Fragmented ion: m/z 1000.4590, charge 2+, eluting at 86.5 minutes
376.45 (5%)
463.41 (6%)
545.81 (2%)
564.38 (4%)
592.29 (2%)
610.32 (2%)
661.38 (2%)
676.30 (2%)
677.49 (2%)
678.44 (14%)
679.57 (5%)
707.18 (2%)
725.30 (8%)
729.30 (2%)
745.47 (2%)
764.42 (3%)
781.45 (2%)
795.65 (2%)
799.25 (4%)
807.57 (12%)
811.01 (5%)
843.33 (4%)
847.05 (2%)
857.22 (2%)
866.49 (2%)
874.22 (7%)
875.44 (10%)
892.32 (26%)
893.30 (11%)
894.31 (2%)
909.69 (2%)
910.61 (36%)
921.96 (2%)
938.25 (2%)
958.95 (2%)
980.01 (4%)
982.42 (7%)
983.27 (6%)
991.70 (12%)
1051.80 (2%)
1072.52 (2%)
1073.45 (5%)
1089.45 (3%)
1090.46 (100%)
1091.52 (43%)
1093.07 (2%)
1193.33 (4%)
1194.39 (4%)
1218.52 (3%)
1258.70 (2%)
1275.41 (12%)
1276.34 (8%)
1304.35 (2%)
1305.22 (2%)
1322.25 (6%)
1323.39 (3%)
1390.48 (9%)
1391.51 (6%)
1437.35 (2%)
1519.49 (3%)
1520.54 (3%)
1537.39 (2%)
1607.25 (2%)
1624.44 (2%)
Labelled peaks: 376.45 y1+; 463.41 y2+; 564.38 y3+; 678.44 y4+; 807.57 y5+; 1090.46 y7+; 1218.52 y8+; 1275.41 y9+; 1390.48 y10+; 811.01 y12++; 875.44 y13++; 610.32 b5+; 725.30 b6+; 910.61 b8+; 1193.33 b10+; 1073.45 y7-NH3+; 592.29 b5-H2O+; 707.18 b6-H2O+; 764.42 b7-H2O+; 892.32 b8-H2O+; 1519.49 b13-H2O+; 1520.54 b13-NH3+; 991.70 prec-H2O++; 679.57 y4+ iso1; 1091.52 y7+ iso1; 1276.34 y9+ iso1; 1391.51 y10+ iso1
Assignment: YSETEDGQPWENTSK[TMT6plex]
Estimated probability: 99%
Chemical formula: C83[13C]4H127N20[15N]O33
Monoisotopic mass: 1998.9010 Da
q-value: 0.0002
Taxon: Mus musculus
Precursor neutral mass: 1998.903 Da
Order not fixed by the main ion series: Y1-S2, T4-E5, P9-W10

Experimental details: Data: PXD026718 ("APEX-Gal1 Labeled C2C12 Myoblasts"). The origin of the sample is Mus musculus. Experimental condition: strain: C2C12; material: myoblast cells; treatment: APEX-galectin-1 proximity labeling; extract: streptavidin enrichment of biotinylated proteins. Digest: trypsin. Fragmentation was carried out by CID, with Orbitrap Fusion as the instrument. Low-resolution MS/MS; allow 0.5 m/z on fragment masses.